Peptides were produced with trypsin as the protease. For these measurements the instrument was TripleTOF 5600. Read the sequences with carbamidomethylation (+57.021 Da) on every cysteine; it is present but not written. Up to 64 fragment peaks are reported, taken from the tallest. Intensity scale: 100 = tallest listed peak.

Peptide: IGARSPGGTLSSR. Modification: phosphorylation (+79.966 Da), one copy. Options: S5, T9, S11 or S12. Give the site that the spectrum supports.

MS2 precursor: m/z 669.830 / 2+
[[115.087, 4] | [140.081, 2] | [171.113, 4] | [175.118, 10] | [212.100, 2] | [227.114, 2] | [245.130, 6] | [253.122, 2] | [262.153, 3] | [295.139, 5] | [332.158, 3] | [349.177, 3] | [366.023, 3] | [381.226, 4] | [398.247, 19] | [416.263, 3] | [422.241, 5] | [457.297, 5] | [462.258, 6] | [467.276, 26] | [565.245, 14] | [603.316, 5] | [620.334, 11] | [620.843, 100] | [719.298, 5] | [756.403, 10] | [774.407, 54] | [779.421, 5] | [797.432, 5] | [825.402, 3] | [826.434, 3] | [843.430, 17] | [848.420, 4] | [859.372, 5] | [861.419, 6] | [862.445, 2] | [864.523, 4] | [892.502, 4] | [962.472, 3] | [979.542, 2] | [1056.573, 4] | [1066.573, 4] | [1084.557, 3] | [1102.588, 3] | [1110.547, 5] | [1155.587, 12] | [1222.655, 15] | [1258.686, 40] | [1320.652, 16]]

IGARS[+79.9663]PGGTLSSR, with S5 as the site. Modification at S5 explains b5 at 565.245, y6 at 620.334 and y8 at 774.407; modification at T9 does not. Supporting ion data: b5 at 565.245, y6 at 620.334 and y8 at 774.407. Fit: S5, not S11. S5 accounts for b5 at 565.245, y6 at 620.334 and y8 at 774.407, which S12 cannot do.

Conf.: 99%
Interpreted peaks:
- b2, 171.113
- y1, 175.118
- PGG internal, 212.100
- y2, 262.153
- y3-NH3, 332.158
- y3, 349.177
- b4-NH3, 381.226
- b4, 398.247
- y4, 462.258
- b5-H3PO4, 467.276
- b5, 565.245
- y6-NH3, 603.316
- y6, 620.334
- p-H3PO4++, 620.843
- y8-H2O, 756.403
- y8, 774.407
- b9-H3PO4, 779.421
- y9-H3PO4, 843.430
- b9-H2O, 859.372
- b10-H3PO4, 892.502
- b11-H3PO4, 979.542
- b12-H3PO4, 1066.573